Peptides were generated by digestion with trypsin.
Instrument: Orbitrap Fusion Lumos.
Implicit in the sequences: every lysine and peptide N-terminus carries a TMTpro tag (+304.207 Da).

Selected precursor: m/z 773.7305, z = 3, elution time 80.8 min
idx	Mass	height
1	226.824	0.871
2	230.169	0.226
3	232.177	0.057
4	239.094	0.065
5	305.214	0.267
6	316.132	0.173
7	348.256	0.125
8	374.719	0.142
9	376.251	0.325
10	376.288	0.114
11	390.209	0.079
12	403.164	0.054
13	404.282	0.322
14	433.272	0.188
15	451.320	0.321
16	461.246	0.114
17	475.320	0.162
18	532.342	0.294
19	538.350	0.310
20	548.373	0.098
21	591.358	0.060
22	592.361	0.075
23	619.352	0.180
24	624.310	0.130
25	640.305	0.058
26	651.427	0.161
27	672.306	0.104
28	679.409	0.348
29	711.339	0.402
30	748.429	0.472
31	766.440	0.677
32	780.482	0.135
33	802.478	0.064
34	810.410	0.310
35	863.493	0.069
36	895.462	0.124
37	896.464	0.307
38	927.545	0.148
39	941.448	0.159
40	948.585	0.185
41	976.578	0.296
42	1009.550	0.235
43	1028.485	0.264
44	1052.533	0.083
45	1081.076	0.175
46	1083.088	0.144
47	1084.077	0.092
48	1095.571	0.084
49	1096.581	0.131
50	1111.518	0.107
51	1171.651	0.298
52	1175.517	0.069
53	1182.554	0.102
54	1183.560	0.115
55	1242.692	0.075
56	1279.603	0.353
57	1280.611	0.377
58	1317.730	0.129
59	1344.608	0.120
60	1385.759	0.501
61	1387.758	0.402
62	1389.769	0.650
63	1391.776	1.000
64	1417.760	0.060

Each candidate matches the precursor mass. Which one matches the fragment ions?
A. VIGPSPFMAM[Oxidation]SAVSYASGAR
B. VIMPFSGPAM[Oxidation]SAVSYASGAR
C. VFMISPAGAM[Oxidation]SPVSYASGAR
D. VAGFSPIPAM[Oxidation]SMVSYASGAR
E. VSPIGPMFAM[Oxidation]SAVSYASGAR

Which one? D, VAGFSPIPAM[Oxidation]SMVSYASGAR.

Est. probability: 99%
Fragment assignments:
305.214: intact tag
316.132: internal PAM[Oxidation]
376.288: a1+
390.209: y4+
403.164: internal PAM[Oxidation]S
404.282: b1+
461.246: y5+
475.320: b2+
532.342: b3+
624.310: y6+
640.305: y13-CH4SO++
672.306: y13++
679.409: b4+
711.339: y7+
748.429: b5-H2O+
766.440: b5+
810.410: y8+
863.493: b6+
941.448: y9+
948.585: a7+
976.578: b7+
1028.485: y10+
1111.518: y11-CH4SO+
1175.517: y11+
1182.554: y12-CH4SO+
1183.560: y12-CH4SO+ isotope
1279.603: y13-CH4SO+
1280.611: y13-CH4SO+ isotope
Likely co-fragmented peptide: AGWFELSK/2 at m/z 773.45, with b2+ 433.272, y1+ 451.320, y2+ 538.350, b3+ 619.352, y4+ 780.482, b5+ 895.462, y5+ 927.545, b7+ 1095.571